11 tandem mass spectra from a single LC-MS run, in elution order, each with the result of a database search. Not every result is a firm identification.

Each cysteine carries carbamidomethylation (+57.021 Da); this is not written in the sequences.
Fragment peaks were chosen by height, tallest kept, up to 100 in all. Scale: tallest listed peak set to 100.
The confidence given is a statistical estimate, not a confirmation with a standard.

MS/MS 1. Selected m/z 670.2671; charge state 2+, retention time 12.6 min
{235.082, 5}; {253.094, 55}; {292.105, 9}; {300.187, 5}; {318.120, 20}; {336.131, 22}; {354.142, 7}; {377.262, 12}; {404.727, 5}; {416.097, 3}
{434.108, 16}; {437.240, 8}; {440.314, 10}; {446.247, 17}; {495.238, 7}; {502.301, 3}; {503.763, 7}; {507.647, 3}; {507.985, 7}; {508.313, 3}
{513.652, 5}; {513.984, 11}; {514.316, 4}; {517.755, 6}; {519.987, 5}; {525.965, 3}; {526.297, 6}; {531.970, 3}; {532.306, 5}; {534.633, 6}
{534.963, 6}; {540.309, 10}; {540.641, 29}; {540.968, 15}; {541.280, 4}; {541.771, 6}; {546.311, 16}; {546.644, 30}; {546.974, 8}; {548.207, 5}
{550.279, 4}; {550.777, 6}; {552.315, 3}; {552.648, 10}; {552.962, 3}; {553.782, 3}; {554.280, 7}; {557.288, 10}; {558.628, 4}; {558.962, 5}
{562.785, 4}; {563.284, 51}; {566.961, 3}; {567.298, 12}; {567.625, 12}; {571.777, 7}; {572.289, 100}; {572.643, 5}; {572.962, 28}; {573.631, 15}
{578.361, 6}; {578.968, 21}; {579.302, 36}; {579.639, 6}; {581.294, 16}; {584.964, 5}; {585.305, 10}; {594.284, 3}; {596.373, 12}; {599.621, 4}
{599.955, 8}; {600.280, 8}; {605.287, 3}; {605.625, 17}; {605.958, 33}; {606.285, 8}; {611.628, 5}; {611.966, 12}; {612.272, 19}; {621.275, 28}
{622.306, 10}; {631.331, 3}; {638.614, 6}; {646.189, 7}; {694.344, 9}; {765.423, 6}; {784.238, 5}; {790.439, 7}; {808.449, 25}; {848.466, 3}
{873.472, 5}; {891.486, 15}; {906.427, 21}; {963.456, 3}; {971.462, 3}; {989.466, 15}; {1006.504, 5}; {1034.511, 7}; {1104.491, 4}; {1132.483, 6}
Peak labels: 253.094 b2+ | 621.275 precursor-H3PO4++ | 808.449 y7-H3PO4+ | 336.131 b3-H3PO4+ | 906.427 y7+ | 434.108 b3+ | 989.466 y8-H3PO4+ | 596.373 y5-H3PO4+ | 440.314 y3+ | 694.344 y5+ | 495.238 y8-H3PO4++ | 646.189 b5+ | 548.207 b5-H3PO4+ | 404.727 y7-H3PO4++ | 235.082 b2-H2O+ | 1104.491 y9-H3PO4+ | 416.097 b3-H2O+
Hits:
1. HDT[+79.9663]PDSS[+79.9663]PR[+6.0201]R[+6.0201], probability 85%
2. HDT[+79.9663]PDS[+79.9663]SPR[+6.0201]R[+6.0201], probability 15%
The doubt is over which residue is modified.
Calculated mass: 1338.5158 Da | Precursor mass error: +2.9 ppm | Bond coverage: 4 of 9 | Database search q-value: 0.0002 | Observed mass: 1338.520 Da

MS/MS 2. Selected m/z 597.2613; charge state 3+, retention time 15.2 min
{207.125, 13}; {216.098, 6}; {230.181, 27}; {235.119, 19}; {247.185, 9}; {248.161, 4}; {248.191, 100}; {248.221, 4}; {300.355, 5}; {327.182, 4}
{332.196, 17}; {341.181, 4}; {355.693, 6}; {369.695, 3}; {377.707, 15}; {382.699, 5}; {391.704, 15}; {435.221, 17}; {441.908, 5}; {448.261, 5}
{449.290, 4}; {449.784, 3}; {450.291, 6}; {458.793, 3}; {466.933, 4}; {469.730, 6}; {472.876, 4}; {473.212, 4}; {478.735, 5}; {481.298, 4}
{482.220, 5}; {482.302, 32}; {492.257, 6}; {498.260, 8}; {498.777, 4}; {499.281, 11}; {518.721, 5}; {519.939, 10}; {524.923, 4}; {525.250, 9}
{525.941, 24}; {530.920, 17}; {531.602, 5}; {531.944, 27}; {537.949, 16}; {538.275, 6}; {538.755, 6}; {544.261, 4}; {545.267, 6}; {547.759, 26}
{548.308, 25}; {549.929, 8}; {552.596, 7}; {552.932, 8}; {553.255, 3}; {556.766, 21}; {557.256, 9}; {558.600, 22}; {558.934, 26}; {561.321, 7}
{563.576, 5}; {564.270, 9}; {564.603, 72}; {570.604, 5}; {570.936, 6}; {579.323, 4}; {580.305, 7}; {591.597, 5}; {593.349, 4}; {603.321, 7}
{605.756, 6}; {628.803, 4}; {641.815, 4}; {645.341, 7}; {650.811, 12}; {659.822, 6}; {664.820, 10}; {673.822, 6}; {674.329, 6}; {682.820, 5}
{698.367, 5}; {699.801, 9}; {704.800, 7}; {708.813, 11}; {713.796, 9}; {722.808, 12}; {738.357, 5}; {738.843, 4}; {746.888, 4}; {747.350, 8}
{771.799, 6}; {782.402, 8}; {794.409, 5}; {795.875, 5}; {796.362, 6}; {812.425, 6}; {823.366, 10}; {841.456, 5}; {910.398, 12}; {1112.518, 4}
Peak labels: 248.191 y2+ | 564.603 precursor-H3PO4+++ | 482.302 y4+ | 230.181 y2-H2O+ | 435.221 b8-H3PO4++ | 391.704 b7-H3PO4++ | 722.808 b13-H3PO4++ | 910.398 y8+ | 823.366 y7+ | 747.350 y13-H3PO4++ | 782.402 b7-H3PO4+ | 645.341 b6-H3PO4+ | 812.425 y8-H3PO4+ | 605.756 b11-H3PO4++ | 771.799 b13++ | 795.875 y14-H3PO4++ | 448.261 b4+ | 563.576 y14+++ | 518.721 b9-H2O++ | 478.735 b9-H3PO4++
Hits:
1. TPSR[+6.0201]QS[+79.9663]HSSSS[+79.9663]PHPK[+4.0251], probability 70%
2. TPSR[+6.0201]QS[+79.9663]HSSS[+79.9663]SPHPK[+4.0251], probability 10%
3. TPSR[+6.0201]QS[+79.9663]HSS[+79.9663]SSPHPK[+4.0251], probability 10%
The doubt is over which residue is modified.
Observed mass: 1788.762 Da

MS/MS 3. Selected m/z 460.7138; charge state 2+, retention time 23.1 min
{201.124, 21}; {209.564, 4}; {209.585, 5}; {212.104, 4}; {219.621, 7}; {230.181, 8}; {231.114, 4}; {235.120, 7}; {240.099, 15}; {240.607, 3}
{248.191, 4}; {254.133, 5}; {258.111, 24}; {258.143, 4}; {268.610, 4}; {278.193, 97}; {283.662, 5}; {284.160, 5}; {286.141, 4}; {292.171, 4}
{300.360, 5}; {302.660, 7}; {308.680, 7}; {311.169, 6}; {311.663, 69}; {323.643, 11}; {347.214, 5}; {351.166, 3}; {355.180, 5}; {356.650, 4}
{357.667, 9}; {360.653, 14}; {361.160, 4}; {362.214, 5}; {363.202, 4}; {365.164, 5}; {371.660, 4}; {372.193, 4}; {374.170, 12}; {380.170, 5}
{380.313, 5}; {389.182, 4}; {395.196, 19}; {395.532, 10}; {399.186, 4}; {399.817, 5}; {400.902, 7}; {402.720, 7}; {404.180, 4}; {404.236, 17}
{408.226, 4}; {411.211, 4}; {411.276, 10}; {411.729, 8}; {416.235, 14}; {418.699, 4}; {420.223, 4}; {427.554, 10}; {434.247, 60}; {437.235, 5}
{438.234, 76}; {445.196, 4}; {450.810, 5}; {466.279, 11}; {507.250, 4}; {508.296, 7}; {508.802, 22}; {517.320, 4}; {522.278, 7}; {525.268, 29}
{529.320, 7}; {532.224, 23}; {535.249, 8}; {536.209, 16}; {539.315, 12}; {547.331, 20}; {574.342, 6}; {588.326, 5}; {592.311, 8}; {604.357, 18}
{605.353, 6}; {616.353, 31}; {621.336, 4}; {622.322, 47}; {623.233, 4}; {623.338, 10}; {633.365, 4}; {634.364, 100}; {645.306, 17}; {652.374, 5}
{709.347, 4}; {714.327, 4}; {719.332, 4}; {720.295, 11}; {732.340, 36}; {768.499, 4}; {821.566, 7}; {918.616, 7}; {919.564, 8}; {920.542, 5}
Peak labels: 634.364 y6-H3PO4+ | 278.193 y2+ | 434.247 y4-H3PO4+ | 732.340 y6+ | 258.111 b3-H2O+ | 532.224 y4+ | 547.331 y5-H3PO4+ | 645.306 y5+ | 357.667 y6-H2O++ | 411.729 precursor-H3PO4++ | 347.214 y3-H3PO4+ | 714.327 y6-H2O+ | 445.196 y3+
Hits:
1. STSLSS[+79.9663]PR[+6.0201], probability 99%
Calculated mass: 919.4108 Da | Precursor mass error: +2.5 ppm | Bond coverage: 5 of 7 | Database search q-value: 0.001 | Observed mass: 919.413 Da

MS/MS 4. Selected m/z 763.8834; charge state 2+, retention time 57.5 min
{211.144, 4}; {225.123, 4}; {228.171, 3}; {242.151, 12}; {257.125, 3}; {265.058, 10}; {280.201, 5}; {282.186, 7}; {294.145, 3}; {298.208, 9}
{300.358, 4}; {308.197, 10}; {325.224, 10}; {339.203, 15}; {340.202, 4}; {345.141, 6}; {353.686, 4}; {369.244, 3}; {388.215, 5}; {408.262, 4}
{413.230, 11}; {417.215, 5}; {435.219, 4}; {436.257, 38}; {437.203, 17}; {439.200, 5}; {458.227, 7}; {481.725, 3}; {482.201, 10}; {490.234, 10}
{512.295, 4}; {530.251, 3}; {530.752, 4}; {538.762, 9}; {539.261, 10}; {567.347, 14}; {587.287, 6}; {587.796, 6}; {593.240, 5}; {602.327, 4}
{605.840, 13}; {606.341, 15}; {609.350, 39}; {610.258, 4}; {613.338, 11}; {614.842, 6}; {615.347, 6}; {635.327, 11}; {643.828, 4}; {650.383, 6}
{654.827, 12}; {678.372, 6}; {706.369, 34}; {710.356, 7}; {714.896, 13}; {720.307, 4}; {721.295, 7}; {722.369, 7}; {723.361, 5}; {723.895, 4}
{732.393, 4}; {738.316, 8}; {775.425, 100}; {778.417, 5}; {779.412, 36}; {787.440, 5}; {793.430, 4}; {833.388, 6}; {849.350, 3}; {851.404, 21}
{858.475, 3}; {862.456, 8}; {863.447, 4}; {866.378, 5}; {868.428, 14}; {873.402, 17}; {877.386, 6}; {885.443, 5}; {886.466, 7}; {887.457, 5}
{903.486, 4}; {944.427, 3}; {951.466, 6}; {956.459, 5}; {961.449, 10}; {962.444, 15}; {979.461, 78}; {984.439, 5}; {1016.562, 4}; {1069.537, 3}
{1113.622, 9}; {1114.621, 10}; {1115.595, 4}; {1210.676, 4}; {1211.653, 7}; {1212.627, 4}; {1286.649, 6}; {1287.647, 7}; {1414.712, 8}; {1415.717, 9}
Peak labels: 779.412 b7+ | 567.347 y5+ | 714.896 precursor-H3PO4++ | 654.827 y11-H2O++ | 298.208 y2+ | 458.227 b4+ | 650.383 y6-H3PO4+ | 614.842 y11-H3PO4++ | 615.347 y11-H3PO4++ iso1 | 787.440 y7-H3PO4+ | 956.459 y8+ | 369.244 y3+ | 858.475 y8-H3PO4+ | 1069.537 y9+
Hits:
1. LSEQLAHT[+79.9663]PTAFK[+4.0251], probability 90%
Calculated mass: 1525.7480 Da | Precursor mass error: +2.8 ppm | Bond coverage: 6 of 12 | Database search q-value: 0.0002 | Observed mass: 1525.752 Da

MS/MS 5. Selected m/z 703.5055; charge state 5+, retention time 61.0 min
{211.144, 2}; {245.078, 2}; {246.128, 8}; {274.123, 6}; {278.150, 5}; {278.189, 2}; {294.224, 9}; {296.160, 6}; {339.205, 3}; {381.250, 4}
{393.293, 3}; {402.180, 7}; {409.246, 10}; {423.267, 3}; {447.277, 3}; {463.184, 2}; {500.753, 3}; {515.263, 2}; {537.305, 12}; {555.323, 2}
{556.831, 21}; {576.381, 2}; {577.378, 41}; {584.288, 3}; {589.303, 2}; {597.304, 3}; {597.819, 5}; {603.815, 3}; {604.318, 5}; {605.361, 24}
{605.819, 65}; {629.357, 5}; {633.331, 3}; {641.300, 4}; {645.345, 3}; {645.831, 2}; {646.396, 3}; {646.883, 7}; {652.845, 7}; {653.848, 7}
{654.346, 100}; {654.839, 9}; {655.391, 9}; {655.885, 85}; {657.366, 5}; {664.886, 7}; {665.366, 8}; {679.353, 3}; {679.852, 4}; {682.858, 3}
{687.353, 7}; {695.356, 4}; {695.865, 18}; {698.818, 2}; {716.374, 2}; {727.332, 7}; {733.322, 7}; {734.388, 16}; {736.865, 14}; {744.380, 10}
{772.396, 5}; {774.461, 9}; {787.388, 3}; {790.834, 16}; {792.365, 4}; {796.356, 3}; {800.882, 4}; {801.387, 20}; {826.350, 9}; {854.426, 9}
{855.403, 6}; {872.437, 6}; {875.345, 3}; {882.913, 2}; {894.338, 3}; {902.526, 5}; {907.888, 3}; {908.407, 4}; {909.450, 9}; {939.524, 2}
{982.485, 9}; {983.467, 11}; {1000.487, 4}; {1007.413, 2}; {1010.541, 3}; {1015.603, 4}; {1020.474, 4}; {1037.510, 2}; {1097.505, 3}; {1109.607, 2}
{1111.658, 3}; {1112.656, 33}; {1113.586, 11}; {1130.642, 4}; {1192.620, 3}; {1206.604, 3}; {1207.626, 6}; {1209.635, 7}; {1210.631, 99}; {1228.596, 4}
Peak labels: 801.387 b14++ | 790.834 y13-H3PO4++ | 736.865 b13++ | 826.350 y14-H3PO4++ | 909.450 y7+ | 733.322 y12-H3PO4++ | 772.396 y6+ | 597.819 b11++ | 657.366 y5+ | 641.300 y10++ | 1020.474 y8-NH3+ | 679.852 b12++ iso1 | 875.345 y14++ | 447.277 b4+ | 679.353 b12++ | 1010.541 b9+ | 423.267 y3+ | 907.888 y15-H3PO4++ | 589.303 b11-NH3++ | 882.913 b15++ | 698.818 y11++ | 1037.510 y8+
Hits:
1. NR[+6.0201]GLK[+4.0251]EGMNPSYDEYADS[+79.9663]DEDQHDAYLER[+6.0201], probability 90%
Calculated mass: 3512.4805 Da | Precursor mass error: +3.0 ppm | Bond coverage: 14 of 28 | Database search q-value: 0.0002 | Observed mass: 3512.491 Da

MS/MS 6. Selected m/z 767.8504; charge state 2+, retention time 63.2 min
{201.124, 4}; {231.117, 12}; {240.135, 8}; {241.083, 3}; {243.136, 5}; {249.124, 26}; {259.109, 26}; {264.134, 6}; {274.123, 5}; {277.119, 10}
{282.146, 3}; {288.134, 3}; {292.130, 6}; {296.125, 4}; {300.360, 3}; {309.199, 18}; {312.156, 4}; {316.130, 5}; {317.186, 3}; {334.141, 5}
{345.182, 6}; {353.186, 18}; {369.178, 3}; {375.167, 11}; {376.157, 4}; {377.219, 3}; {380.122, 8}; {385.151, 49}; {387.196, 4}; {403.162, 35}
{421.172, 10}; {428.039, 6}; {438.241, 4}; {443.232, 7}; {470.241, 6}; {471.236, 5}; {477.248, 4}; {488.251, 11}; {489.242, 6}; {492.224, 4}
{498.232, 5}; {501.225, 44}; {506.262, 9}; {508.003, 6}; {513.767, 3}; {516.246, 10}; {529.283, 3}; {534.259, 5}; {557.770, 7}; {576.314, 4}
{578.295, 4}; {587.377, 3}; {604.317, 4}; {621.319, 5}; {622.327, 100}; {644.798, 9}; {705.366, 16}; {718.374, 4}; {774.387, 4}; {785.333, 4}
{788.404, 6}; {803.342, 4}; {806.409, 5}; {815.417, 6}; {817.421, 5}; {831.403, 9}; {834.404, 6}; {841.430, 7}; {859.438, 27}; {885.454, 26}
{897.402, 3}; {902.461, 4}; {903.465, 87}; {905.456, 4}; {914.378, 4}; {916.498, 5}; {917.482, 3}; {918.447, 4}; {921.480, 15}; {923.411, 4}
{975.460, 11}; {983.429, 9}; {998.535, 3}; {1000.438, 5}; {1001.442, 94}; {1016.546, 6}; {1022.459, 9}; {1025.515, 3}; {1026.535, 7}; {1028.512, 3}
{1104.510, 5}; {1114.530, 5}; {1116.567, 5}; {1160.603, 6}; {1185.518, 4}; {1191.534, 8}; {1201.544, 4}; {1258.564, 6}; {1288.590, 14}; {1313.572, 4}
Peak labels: 622.327 y5+ | 1001.442 y8+ | 903.465 y8-H3PO4+ | 501.225 y8++ | 403.162 b4-H2O+ | 259.109 b2-H2O+ | 249.124 a2+ | 353.186 y6-H3PO4++ | 309.199 y2+ | 705.366 y6-H3PO4+ | 277.119 b2+ | 516.246 b5-H2O+ | 421.172 b4+ | 506.262 a5+ | 983.429 y8-H2O+ | 380.122 int PTT[+79.9663] | 557.770 y9++ | 292.130 int FGS | 1160.603 y11-H3PO4+ | 1016.546 y9-H3PO4+ | 334.141 b3+ | 534.259 b5+ | 806.409 y7-H3PO4+ | 316.130 b3-H2O+ | 1114.530 y9+ | 201.124 int SL | 438.241 y3+ | 803.342 y6+ | 604.317 y5-H2O+ | 785.333 y6-H2O+ | 492.224 y8-H2O++
Hits:
1. EFGSLPTT[+79.9663]PSEQR[+6.0201], probability 99%
Calculated mass: 1533.6808 Da | Precursor mass error: +3.6 ppm | Bond coverage: 8 of 12 | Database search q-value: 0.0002 | Observed mass: 1533.686 Da

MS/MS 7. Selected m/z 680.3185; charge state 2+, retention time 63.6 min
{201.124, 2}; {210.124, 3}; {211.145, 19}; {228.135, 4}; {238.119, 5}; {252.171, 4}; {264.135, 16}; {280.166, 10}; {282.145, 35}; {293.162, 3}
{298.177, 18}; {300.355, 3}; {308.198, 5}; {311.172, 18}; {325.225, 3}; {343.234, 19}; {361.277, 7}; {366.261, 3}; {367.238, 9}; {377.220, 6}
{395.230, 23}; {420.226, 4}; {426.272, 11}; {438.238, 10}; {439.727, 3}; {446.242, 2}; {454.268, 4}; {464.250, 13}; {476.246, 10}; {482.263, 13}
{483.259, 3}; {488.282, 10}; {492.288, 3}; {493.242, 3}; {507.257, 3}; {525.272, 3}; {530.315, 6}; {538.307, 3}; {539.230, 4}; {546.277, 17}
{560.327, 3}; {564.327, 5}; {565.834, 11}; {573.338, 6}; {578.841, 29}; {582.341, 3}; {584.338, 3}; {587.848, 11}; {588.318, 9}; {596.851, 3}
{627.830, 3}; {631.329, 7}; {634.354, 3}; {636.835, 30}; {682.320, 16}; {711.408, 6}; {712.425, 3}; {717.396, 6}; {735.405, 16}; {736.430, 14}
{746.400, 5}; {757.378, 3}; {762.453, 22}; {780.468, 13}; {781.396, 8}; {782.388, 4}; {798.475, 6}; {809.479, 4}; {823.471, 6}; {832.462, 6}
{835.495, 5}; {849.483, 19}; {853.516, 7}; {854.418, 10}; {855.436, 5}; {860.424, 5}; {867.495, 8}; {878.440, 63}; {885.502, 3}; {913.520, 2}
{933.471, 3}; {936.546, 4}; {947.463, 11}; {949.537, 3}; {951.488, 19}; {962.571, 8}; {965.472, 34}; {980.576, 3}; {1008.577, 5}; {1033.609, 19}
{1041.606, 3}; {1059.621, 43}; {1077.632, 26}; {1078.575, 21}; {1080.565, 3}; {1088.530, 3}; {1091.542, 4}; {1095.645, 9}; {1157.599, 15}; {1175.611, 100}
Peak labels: 951.488 y8+ | 311.172 b4-H3PO4+ | 546.277 y10-H3PO4++ | 476.246 y8++ | 361.277 y3+ | 631.329 precursor-H3PO4++ | 853.516 y8-H3PO4+ | 1091.542 y10-H3PO4+ | 228.135 b3+ | 525.272 y4-NH3+ | 933.471 y8-H2O+ | 210.124 b3-H2O+ | 757.378 y6+
Hits:
1. GIGT[+79.9663]PPNTT[+79.9663]PIK[+4.0251], probability 70%
2. GIGT[+79.9663]PPNT[+79.9663]TPIK[+4.0251], probability 15%
3. none of these, probability 15%
The doubt is over which residue is modified.
Observed mass: 1358.622 Da

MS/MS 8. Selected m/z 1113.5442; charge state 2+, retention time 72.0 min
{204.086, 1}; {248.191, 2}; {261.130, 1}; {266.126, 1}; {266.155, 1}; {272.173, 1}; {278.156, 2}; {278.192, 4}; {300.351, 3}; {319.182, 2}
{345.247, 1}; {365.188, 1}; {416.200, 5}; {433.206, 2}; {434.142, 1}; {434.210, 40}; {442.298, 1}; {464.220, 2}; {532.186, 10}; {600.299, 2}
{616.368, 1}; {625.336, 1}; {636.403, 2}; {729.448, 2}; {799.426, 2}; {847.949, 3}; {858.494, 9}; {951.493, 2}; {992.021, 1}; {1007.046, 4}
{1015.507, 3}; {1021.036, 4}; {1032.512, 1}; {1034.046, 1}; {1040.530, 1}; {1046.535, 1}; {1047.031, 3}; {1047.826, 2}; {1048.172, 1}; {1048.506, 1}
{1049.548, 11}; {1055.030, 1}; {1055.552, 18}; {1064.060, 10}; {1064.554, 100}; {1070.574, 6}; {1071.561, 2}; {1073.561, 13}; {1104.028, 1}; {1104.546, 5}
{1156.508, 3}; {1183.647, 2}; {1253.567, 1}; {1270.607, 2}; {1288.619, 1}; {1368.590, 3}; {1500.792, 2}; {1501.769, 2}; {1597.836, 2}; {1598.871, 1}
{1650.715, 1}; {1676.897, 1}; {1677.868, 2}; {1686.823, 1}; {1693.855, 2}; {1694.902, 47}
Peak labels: 1064.554 precursor-H3PO4++ | 1694.902 y15+ | 434.210 b4-H3PO4+ | 532.186 b4+ | 858.494 y7+ | 1070.574 y9+ | 1104.546 precursor-H2O++ | 1007.046 y18-H3PO4++ | 1156.508 b10+ | 847.949 y15++ | 1047.031 y18-H2O++ | 1368.590 b12+ | 1500.792 y13+ | 1677.868 y15-NH3+ | 278.156 b2+ | 1270.607 b12-H3PO4+ | 799.426 y14++ | 1597.836 y14+ | 729.448 y6+ | 1183.647 y10+ | 266.126 int HQ | 261.130 b2-NH3+ | 1676.897 y15-H2O+ | 1253.567 b11+ | 365.188 b3+ | 616.368 y5+ | 625.336 int PPPGYI
Hits:
1. DR[+6.0201]SS[+79.9663]PPPGYIPDELHQVAR[+6.0201], probability 99%
Calculated mass: 2225.0669 Da | Precursor mass error: +3.1 ppm | Bond coverage: 11 of 18 | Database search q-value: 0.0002 | Observed mass: 2225.074 Da

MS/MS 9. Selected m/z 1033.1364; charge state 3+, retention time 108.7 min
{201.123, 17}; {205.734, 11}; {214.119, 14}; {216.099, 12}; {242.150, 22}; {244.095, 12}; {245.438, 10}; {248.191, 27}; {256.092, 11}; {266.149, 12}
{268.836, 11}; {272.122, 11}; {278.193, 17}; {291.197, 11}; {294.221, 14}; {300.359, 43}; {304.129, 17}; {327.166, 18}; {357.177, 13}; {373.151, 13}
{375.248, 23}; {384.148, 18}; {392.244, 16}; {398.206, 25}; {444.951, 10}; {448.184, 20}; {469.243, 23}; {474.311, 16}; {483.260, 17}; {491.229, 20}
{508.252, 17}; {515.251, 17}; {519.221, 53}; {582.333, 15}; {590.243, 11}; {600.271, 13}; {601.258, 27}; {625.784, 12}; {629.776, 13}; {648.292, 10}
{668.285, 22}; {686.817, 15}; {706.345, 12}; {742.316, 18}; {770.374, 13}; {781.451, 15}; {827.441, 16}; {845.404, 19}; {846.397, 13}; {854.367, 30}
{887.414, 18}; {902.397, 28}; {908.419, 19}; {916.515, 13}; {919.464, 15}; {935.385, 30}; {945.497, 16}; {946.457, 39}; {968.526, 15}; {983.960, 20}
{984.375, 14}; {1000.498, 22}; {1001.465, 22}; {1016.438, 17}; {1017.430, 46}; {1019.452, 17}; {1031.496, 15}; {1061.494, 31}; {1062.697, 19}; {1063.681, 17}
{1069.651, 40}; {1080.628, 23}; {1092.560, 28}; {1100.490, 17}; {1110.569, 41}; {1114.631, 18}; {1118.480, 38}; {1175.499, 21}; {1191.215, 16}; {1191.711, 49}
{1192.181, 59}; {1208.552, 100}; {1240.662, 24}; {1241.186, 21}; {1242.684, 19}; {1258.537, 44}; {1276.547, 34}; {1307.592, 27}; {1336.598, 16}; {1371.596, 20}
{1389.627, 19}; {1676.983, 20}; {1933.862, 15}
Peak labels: 1208.552 y10+ | 1017.430 b8+ | 1258.537 b11-H2O+ | 1110.569 y10-H3PO4+ | 946.457 y8+ | 1118.480 b9+ | 1276.547 b11+ | 1061.494 y9+ | 854.367 b7+ | 601.258 y5-NH3+ | 668.285 b6+ | 1175.499 b10+ | 1371.596 b12-H2O+ | 845.404 y7+ | 1389.627 b12+ | 508.252 b5+ | 392.244 y4-H3PO4+ | 600.271 y5-H2O+ | 357.177 y6-H2O++ | 629.776 b11-H2O++ | 291.197 y3-H3PO4+ | 272.122 b3+
Hits:
1. GDVVHCWYTGTLQDGTVFDTNIQTS[+79.9663]AK[+4.0251], probability 95%
Calculated mass: 3096.3838 Da | Precursor mass error: +1.2 ppm | Bond coverage: 13 of 26 | Observed mass: 3096.387 Da

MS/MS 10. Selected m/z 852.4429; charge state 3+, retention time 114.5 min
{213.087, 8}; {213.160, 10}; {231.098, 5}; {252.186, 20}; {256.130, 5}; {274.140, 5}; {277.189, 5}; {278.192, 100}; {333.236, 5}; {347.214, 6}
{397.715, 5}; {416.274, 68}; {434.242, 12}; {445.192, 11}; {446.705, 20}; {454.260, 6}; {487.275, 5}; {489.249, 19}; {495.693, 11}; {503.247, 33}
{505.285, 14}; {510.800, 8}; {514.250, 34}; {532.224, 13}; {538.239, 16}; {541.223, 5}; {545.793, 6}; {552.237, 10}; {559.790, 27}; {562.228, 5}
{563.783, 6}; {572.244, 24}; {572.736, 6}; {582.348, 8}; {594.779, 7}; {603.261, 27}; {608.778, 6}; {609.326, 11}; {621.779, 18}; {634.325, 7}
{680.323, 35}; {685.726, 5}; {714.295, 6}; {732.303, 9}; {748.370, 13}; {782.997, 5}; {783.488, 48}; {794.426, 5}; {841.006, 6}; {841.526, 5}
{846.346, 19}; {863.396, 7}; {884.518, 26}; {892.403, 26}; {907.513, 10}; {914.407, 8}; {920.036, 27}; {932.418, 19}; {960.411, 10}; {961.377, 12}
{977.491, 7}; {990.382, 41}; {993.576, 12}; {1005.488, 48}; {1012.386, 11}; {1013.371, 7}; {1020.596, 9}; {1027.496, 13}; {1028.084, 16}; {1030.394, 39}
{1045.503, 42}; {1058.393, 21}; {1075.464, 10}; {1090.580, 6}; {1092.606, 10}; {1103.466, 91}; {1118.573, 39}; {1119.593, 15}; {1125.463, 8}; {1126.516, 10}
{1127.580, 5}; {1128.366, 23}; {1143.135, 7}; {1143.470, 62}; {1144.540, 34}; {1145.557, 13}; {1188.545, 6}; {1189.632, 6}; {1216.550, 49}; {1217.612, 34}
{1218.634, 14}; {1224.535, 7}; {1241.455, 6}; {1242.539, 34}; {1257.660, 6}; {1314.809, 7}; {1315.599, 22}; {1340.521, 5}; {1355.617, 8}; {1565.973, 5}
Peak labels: 783.488 y14++ | 920.036 y17++ | 884.518 y16++ | 252.186 y2+ | 1028.084 y19-H3PO4++ | 1218.634 y22-H2O++ | 993.576 y18++ | 1092.606 y20-H3PO4++ | 1143.135 y21-H3PO4++ | 841.006 y15++ | 256.130 b3-H2O+ | 274.140 b3+ | 1565.973 y14+
Hits:
1. TATES[+79.9663]FASDPILYR[+6.0201]PVAVALDTK[+4.0251], probability 90%
Calculated mass: 2554.2965 Da | Precursor mass error: +4.0 ppm | Bond coverage: 7 of 22 | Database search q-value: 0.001 | Observed mass: 2554.307 Da

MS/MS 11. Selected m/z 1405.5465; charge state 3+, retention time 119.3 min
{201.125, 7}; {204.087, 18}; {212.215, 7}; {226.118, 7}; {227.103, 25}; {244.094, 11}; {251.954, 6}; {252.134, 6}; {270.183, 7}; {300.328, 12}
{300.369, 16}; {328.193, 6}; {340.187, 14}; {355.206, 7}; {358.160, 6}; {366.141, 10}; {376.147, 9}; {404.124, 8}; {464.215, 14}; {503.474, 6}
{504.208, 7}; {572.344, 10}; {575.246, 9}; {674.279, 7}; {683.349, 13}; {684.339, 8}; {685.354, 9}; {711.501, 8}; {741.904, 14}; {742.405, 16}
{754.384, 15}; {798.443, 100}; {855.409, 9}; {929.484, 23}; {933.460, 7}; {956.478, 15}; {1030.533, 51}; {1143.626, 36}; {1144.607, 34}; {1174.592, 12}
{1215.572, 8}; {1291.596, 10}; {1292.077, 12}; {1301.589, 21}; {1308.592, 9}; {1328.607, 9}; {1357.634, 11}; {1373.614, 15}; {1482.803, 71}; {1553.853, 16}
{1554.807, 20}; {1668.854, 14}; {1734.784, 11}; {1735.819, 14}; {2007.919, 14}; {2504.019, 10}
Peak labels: 798.443 y7+ | 1482.803 y13+ | 1030.533 y9+ | 1143.626 y10+ | 227.103 int PE | 929.484 y8+ | 1553.853 y14+ | 742.405 y13++ iso1 | 1668.854 y15+ | 741.904 y13++ | 340.187 int PEI | 244.094 b2+ | 572.344 y5+ | 404.124 b3+ | 328.193 y3-NH3+
Hits:
1. DQCCS[+79.9663]GK[+4.0251]GDM[+15.9949]S[+79.9663]DEDDENEFFDAPEIITMPENLGHK[+4.0251], probability 90%
Calculated mass: 4213.6063 Da | Precursor mass error: +2.7 ppm | Bond coverage: 10 of 34 | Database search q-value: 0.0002 | Observed mass: 4213.618 Da

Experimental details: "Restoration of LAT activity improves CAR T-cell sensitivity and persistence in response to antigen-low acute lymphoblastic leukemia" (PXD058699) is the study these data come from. The biological material was derived from Homo sapiens. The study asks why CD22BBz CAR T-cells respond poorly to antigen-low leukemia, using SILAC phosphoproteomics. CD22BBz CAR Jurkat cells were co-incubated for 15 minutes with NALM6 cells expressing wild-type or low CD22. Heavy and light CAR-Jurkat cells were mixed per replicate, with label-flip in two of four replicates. Sample conditions: strain: Jurkat (CD22BBz CAR clone) co-incubated with NALM6; material: cells; time: 15 min co-incubation; extract: phosphopeptides (TiO2 and Fe-NTA enrichment); fraction: high pH fraction 11. Digested with trypsin. MS2 spectra: HCD, acquired on Q Exactive HF-X.